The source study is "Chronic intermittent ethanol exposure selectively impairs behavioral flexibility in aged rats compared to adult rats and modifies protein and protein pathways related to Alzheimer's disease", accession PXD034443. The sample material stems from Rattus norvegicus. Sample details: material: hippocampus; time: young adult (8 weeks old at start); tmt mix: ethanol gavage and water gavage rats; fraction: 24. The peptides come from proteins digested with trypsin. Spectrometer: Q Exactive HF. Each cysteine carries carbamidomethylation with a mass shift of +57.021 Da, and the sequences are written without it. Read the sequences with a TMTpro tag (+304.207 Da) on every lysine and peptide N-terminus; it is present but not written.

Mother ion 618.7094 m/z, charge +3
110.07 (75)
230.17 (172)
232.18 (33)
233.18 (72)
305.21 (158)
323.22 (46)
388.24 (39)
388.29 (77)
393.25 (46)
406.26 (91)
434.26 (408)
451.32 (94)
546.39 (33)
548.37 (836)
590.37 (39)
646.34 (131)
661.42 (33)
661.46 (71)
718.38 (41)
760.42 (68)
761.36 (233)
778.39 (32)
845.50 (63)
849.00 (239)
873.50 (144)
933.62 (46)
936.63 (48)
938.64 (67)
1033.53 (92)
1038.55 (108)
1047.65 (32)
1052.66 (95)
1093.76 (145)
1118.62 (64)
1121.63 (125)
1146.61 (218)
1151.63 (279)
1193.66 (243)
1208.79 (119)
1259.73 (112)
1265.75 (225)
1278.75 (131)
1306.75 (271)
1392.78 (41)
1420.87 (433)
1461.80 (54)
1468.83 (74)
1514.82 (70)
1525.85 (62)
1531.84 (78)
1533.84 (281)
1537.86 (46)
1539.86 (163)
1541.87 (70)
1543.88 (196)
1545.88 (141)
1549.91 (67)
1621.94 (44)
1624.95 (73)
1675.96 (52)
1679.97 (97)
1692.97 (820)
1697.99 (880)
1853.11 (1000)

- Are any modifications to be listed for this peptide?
  No modifications to list.

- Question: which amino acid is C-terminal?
  That is lysine (K).

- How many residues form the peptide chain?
  8 residues long.

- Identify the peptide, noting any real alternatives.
  EPDDKIPK
How sure: 99%
Other possibilities: none in contention

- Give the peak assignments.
  305.21 intact tag | 406.26 a1 | 434.26 b1 | 451.32 y1 | 548.37 y2 | 646.34 b3 | 661.42 internal DKI | 661.46 y3 | 760.42 internal PDDK | 761.36 b4 | 873.50 internal PDDKI | 1093.76 y4 | 1193.66 b5 | 1208.79 y5 | 1278.75 a6 | 1306.75 b6 | 1420.87 y7

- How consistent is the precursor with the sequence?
  The calculated m/z is 618.7099, so the error is -0.9 ppm.

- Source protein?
  ATP-dependent 6-phosphofructokinase, platelet type (Pfkp, P47860), residues 401 to 408.

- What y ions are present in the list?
  y1, y2, y3, y4, y5 and y7.

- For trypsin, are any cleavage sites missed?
  1 skipped, after K5.